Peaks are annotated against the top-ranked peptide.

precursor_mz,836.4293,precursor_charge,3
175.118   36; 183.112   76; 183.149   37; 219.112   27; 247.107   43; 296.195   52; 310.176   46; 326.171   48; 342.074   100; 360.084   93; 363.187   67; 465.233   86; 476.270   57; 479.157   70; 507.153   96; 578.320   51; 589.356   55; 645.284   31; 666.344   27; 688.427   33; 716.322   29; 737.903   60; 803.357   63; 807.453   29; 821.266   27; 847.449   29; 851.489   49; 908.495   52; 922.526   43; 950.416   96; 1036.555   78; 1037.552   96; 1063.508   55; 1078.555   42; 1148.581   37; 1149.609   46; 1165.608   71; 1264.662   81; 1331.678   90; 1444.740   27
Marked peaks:
| m/z | ion |
|---|---|
| 183.112 | b2 |
| 296.195 | b3 |
| 310.176 | y2 |
| 645.284 | y5 |
| 666.344 | b12²⁺ |
| 716.322 | y6 |
| 803.357 | y7 |
| 847.449 | b7 |
| 950.416 | y8 |
| 1063.508 | y9 |
| 1331.678 | b12 |
| 1444.740 | b13 |
What it could be:
* (+26)-VGLVEWHPTTANILFSAGYDYK - 0.35
Measured neutral mass: 2506.266 Da

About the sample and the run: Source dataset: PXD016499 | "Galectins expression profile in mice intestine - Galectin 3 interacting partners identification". Sample: Mus musculus. Sample details: strain: C57BL/6; material: jejunum enterocytes. The proteins had been digested by trypsin. The spectra were recorded with HCD fragmentation.